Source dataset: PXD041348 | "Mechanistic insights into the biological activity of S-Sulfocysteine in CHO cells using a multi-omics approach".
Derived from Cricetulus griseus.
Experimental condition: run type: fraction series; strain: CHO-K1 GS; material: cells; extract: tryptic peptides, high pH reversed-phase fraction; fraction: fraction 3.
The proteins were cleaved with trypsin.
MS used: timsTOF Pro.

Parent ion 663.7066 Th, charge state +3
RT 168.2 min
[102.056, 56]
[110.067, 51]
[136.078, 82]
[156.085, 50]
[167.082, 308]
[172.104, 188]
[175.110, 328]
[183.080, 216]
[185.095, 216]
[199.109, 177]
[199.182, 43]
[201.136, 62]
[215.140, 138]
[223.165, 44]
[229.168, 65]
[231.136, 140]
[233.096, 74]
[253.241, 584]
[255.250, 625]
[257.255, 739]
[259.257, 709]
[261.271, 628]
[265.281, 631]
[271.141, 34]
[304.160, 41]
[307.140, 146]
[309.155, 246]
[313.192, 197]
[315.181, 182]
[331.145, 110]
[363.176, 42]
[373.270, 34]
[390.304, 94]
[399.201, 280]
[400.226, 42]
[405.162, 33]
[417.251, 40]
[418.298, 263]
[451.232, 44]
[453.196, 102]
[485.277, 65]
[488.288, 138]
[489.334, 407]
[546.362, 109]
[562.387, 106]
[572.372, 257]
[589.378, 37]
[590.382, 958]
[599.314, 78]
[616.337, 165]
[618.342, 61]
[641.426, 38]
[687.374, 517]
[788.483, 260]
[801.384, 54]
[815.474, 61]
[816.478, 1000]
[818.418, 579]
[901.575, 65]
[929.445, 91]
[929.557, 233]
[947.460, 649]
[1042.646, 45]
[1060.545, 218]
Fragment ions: {"y2": 304.160, "y5": 616.337, "y6": 687.374, "y7": 818.418, "y8": 947.460, "y9": 1060.545, "b1": 418.298, "b2": 489.334, "b3": 590.382, "b5": 816.478, "b6": 929.557, "b7": 1042.646, "y5-NH3": 599.314, "y7-NH3": 801.384, "y8-H2O": 929.445, "b3-H2O": 572.372, "a1": 390.304, "a3": 562.387, "a5": 788.483, "int. TP": 199.109, "int. AQA": 271.141, "int. MAQ": 331.145, "immonium E": 102.056}
Peptide: (tmtpro)-LATPELLEMAQALER
Probability: 0.99
Modified residues: a TMTpro tag on the N-terminus | Formula: C81[13C]7H150N20[15N]2O27S | Calculated mass: 1988.0937 Da | Precursor error: +2.1 ppm | Bonds covered: 10 of 14 | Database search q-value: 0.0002 | Protein match: eEF1A lysine and N-terminal methyltransferase (Mettl13, G3GZJ7) | Species: Cricetulus griseus